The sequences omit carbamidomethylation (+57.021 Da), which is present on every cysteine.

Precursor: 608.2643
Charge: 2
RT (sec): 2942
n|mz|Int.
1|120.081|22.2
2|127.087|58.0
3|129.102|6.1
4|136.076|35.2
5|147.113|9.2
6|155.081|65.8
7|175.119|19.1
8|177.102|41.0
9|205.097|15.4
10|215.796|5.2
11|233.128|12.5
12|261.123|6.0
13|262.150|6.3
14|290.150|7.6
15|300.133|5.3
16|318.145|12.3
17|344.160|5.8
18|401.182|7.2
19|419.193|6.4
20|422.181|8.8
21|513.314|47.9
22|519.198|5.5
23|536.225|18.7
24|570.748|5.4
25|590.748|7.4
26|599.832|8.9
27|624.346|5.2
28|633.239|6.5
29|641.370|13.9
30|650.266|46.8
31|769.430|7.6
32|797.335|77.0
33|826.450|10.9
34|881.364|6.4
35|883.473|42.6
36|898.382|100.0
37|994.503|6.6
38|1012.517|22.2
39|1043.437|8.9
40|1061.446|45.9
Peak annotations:
- 175.119: y1 +R
- 262.150: y2 +S
- 422.181: y3 +C
- 536.225: y4 +N
- 650.266: y5 +N
- 797.335: y6 +F
- 898.382: y7 +T
- 1061.446: y8 +Y
- 155.081: b2 +GP
- 318.145: b3 +Y
- 419.193: b4 +T
- 519.198: y4-NH3
- 633.239: y5-NH3
- 881.364: y7-NH3
- 1043.437: y8-H2O
- 570.748: y9-H2O 2+
- 300.133: b3-H2O
- 401.182: b4-H2O
- 127.087: a2
- 290.150: a3
- 233.128: int. PY-CO
- 261.123: int. PY
- 120.081: F immonium
- 136.076: Y immonium
Best match: GPYTFNNCSR
Match confidence: high
Formula: C51H74N16O17S; Theoretical neutral mass: 1214.5139 Da; Share of listed intensity explained: 70%; Cleavages seen: 8 of 9; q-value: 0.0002; Measured neutral mass: 1214.514 Da; Order not shown by the fragments: G1-P2
Likely interfering peptide: GFEGGQQPLQR (2+, m/z 608.81): b2 205.097, y4 513.314, y5 641.370, y6 769.430, y7 826.450, y8 883.473, y9 1012.517

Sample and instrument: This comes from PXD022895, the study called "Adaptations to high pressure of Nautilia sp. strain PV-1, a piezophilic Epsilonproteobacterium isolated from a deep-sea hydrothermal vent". The origin of the sample is Nautilia sp. PV-1. Recorded for this sample: strain: PV-1; material: cells; genome: NZ_CP026530. The proteins had been digested by trypsin. Acquisition was done on Q Exactive HF.